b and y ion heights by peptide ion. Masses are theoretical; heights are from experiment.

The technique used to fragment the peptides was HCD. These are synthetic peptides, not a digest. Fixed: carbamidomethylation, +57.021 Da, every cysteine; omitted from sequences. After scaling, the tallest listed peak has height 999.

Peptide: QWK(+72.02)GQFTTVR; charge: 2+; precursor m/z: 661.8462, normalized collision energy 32
(175.119, 447) [y1]
(274.187, 69) [y2]
(315.145, 220) [b2]
(375.235, 197) [y3]
(476.283, 232) [y4]
(504.777, 99) [y8++]
(515.261, 106) [b3]
(597.817, 2) [y9++]
(623.351, 338) [y5]
(751.410, 193) [y6]
(808.431, 999) [y7]
(847.410, 11) [b6]
(948.457, 8) [b7]
(1008.547, 430) [y8]
(1194.627, 30) [y9]

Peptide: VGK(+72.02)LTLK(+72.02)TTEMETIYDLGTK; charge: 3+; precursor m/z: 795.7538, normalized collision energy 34
(147.113, 432) [y1]
(157.097, 337) [b2]
(248.160, 149) [y2]
(286.176, 101) [b5++]
(305.182, 392) [y3]
(357.213, 765) [b3]
(418.266, 805) [y4]
(442.776, 75) [b7++]
(470.297, 239) [b4]
(533.293, 410) [y5]
(571.345, 183) [b5]
(684.429, 268) [b6]
(696.356, 999) [y6]
(809.440, 456) [y7]
(884.545, 212) [b7]
(910.488, 854) [y8]
(1039.531, 449) [y9]
(1170.571, 454) [y10]
(1299.614, 217) [y11]
(1400.661, 92) [y12]
(1501.709, 107) [y13]

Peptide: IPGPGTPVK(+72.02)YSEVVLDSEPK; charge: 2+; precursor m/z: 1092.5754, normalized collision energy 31
(147.113, 51) [y1]
(211.144, 165) [b2]
(244.166, 999) [y2]
(268.166, 110) [b3]
(365.218, 18) [b4]
(422.240, 88) [b5]
(460.240, 453) [y4]
(523.287, 190) [b6]
(541.798, 83) [b10++]
(575.267, 195) [y5]
(649.835, 7) [b12++]
(688.351, 183) [y6]
(699.369, 41) [b13++]
(719.409, 157) [b8]
(733.375, 31) [y12++]
(748.903, 21) [b14++]
(787.420, 158) [y7]
(831.435, 63) [y14++]
(881.959, 104) [y15++]
(886.488, 27) [y8]
(906.475, 18) [b17++]
(910.470, 44) [y16++]
(919.525, 57) [b9]
(958.996, 236) [y17++]
(987.507, 367) [y18++]
(1015.531, 43) [y9]
(1019.523, 17) [b19++]
(1036.033, 519) [y19++]
(1082.588, 109) [b10]
(1102.563, 128) [y10]
(1169.620, 21) [b11]
(1265.626, 137) [y11]
(1298.663, 86) [b12]
(1397.731, 30) [b13]
(1465.742, 57) [y12]
(1496.800, 104) [b14]
(1609.884, 5) [b15]
(1661.863, 322) [y14]
(1724.911, 64) [b16]
(1762.911, 18) [y15]
(1811.943, 7) [b17]
(1916.985, 6) [y17]
(1974.007, 43) [y18]

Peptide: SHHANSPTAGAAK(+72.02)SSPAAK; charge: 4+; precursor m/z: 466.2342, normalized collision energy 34
(147.113, 126) [y1]
(193.624, 60) [y4++]
(218.150, 207) [y2]
(225.098, 143) [b2]
(289.187, 121) [y3]
(317.638, 107) [b6++]
(362.157, 113) [b3]
(366.165, 62) [b7++]
(380.714, 153) [y7++]
(386.240, 755) [y4]
(416.688, 183) [b8++]
(433.194, 93) [b4]
(452.207, 142) [b9++]
(473.272, 293) [y5]
(480.718, 624) [b10++]
(516.236, 307) [b11++]
(547.237, 127) [b5]
(560.304, 999) [y6]
(634.269, 232) [b6]
(760.420, 266) [y7]
(831.457, 106) [y8]
(832.370, 44) [b8]
(960.428, 135) [b10]
(1031.465, 73) [b11]

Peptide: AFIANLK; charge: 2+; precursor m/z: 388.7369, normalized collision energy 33
(147.113, 714) [y1]
(219.113, 284) [b2]
(260.197, 999) [y2]
(332.197, 121) [b3]
(374.240, 11) [y3]
(403.234, 245) [b4]
(445.277, 16) [y4]

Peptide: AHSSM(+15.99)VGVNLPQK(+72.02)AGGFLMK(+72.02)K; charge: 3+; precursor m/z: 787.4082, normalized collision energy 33
(147.113, 239) [y1]
(192.087, 11) [b4++]
(209.103, 269) [b2]
(265.605, 18) [b5++]
(296.135, 83) [b3]
(315.139, 48) [b6++]
(343.650, 164) [b7++]
(347.229, 575) [y2]
(383.167, 39) [b4]
(393.184, 88) [b8++]
(450.206, 55) [b9++]
(478.269, 330) [y3]
(506.748, 173) [b10++]
(530.203, 207) [b5]
(562.313, 51) [y9++]
(591.353, 175) [y4]
(626.342, 34) [y10++]
(629.271, 288) [b6]
(674.868, 672) [y11++]
(686.293, 395) [b7]
(719.361, 60) [b13++]
(731.410, 49) [y12++]
(738.422, 106) [y5]
(754.880, 20) [b14++]
(785.361, 405) [b8]
(795.443, 169) [y6]
(811.901, 18) [b16++]
(852.465, 999) [y7]
(885.436, 60) [b17++]
(899.404, 817) [b9]
(923.502, 923) [y8]
(1012.488, 742) [b10]
(1109.541, 40) [b11]
(1123.618, 524) [y9]
(1237.599, 163) [b12]
(1251.677, 94) [y10]
(1348.729, 837) [y11]
(1461.813, 18) [y12]

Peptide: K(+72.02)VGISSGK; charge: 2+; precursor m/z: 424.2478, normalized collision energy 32
(147.113, 70) [y1]
(204.134, 85) [y2]
(291.166, 85) [y3]
(300.192, 146) [b2]
(357.213, 73) [b3]
(378.198, 208) [y4]
(470.297, 22) [b4]
(491.282, 34) [y5]
(548.304, 999) [y6]
(647.372, 253) [y7]

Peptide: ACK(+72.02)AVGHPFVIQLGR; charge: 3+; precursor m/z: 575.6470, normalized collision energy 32
(175.119, 59) [y1]
(232.140, 49) [y2]
(293.687, 7) [y5++]
(345.224, 59) [y3]
(398.692, 5) [b7++]
(465.282, 265) [y8++]
(473.283, 145) [y4]
(520.753, 2) [b9++]
(533.811, 76) [y9++]
(562.322, 78) [y10++]
(570.287, 2) [b10++]
(586.367, 268) [y5]
(611.856, 124) [y11++]
(647.375, 436) [y12++]
(659.318, 25) [b6]
(685.436, 263) [y6]
(747.433, 599) [y13++]
(796.377, 1) [b7]
(832.504, 148) [y7]
(893.430, 1) [b8]
(929.557, 999) [y8]
(1066.616, 28) [y9]
(1123.637, 52) [y10]
(1222.705, 28) [y11]
(1293.743, 17) [y12]

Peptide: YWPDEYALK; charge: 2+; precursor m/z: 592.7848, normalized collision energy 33
(147.113, 237) [y1]
(260.197, 50) [y2]
(312.174, 5) [y5++]
(331.234, 90) [y3]
(350.150, 162) [b2]
(418.213, 158) [y7++]
(447.203, 6) [b3]
(494.297, 160) [y4]
(511.253, 8) [y8++]
(623.340, 136) [y5]
(738.367, 102) [y6]
(835.420, 999) [y7]
(1021.499, 21) [y8]

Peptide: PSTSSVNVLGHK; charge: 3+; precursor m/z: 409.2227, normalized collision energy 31
(147.113, 999) [y1]
(185.092, 345) [b2]
(227.642, 18) [y4++]
(277.176, 54) [y5++]
(284.172, 150) [y2]
(286.140, 53) [b3]
(341.193, 171) [y3]
(373.172, 55) [b4]
(454.277, 190) [y4]
(460.204, 138) [b5]
(470.764, 32) [y9++]
(521.288, 39) [y10++]
(553.346, 116) [y5]
(559.272, 13) [b6]
(564.804, 56) [y11++]
(667.389, 118) [y6]
(673.315, 61) [b7]
(766.457, 11) [y7]
(772.384, 37) [b8]
(940.521, 28) [y9]

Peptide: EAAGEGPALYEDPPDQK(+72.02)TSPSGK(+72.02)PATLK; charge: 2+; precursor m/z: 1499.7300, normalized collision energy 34
(147.113, 42) [y1]
(329.146, 52) [b4]
(361.245, 126) [y3]
(529.334, 999) [y5]
(683.299, 122) [b8]
(729.451, 81) [y6]
(786.472, 111) [y7]
(796.384, 109) [b9]
(898.475, 220) [y16++]
(970.557, 627) [y9]
(1057.589, 263) [y10]
(1158.636, 168) [y11]
(1358.753, 87) [y12]
(1698.891, 96) [y15]
(1795.944, 502) [y16]

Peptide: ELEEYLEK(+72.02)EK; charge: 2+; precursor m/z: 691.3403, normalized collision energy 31
(147.113, 370) [y1]
(243.134, 560) [b2]
(276.155, 287) [y2]
(359.703, 24) [y5++]
(372.177, 199) [b3]
(476.271, 758) [y3]
(505.756, 46) [y7++]
(570.277, 84) [y8++]
(605.314, 881) [y4]
(618.288, 39) [b9++]
(664.282, 9) [b5]
(718.398, 999) [y5]
(777.367, 34) [b6]
(881.461, 934) [y6]
(906.409, 44) [b7]
(1010.504, 655) [y7]
(1106.525, 36) [b8]
(1252.631, 11) [y9]